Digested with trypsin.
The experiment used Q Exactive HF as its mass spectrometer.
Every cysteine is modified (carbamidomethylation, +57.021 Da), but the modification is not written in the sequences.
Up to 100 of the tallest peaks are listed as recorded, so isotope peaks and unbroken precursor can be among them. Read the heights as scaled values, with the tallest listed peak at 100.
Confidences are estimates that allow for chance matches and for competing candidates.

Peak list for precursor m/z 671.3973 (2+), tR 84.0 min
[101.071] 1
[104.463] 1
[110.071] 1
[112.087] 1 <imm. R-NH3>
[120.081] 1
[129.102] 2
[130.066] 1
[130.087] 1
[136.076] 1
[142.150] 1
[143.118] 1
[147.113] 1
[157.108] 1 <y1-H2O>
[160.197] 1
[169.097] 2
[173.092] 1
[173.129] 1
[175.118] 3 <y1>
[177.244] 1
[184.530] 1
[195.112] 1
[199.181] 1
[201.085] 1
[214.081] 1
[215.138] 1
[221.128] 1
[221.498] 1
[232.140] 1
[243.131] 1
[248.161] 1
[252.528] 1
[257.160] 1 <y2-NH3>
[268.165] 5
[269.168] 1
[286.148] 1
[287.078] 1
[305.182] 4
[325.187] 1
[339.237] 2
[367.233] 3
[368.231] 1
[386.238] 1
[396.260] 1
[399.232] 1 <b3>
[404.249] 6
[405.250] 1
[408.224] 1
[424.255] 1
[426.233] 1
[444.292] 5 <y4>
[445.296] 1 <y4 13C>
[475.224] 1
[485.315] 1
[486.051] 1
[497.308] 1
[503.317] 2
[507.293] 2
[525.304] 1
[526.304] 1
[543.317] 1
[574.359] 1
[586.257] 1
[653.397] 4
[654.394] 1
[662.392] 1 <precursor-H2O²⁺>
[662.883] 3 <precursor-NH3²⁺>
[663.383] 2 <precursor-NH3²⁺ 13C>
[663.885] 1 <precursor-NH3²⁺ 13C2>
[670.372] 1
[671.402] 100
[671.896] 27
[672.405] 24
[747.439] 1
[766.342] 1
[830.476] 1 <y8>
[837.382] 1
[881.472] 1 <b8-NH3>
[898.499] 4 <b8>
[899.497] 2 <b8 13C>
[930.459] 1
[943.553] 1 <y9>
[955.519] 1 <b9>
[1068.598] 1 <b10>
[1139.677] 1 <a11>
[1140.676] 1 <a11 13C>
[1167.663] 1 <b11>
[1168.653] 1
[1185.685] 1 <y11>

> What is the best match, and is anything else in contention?
RLELGITDGLVR, confident, 99%

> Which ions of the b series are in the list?
b3, b8, b9, b10 and b11.

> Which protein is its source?
Cystathionine beta-lyase (BATR1942_11340, A0ABN3ZB38), residues 346 to 357.